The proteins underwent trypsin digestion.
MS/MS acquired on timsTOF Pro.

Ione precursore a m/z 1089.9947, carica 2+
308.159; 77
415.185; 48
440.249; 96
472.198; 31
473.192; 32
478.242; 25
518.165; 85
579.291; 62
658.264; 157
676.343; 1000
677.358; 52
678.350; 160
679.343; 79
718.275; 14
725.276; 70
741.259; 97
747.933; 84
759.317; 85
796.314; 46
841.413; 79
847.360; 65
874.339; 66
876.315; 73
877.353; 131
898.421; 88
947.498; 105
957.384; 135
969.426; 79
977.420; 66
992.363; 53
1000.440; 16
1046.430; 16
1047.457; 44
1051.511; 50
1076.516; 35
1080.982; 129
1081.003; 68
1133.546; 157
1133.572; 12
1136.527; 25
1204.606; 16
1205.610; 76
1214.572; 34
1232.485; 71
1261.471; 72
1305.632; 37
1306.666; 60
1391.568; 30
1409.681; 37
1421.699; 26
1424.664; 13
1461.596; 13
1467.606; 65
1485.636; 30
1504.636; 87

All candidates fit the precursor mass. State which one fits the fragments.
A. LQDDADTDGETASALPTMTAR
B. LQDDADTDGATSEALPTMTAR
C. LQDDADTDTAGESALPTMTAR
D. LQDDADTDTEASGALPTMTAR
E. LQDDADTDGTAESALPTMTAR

Option C, LQDDADTDTAGESALPTMTAR.

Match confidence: 99%
Peak annotations: 472.198 [b4], 478.242 [y4], 579.291 [y5], 658.264 [b6], 676.343 [y6], 759.317 [b7], 874.339 [b8], 947.498 [y9], 957.384 [b9-H2O], 969.426 [y19++], 1046.430 [b10], 1080.982 [parent-H2O++], 1133.572 [y11], 1204.606 [y12], 1232.485 [b12], 1305.632 [y13], 1485.636 [b15-H2O]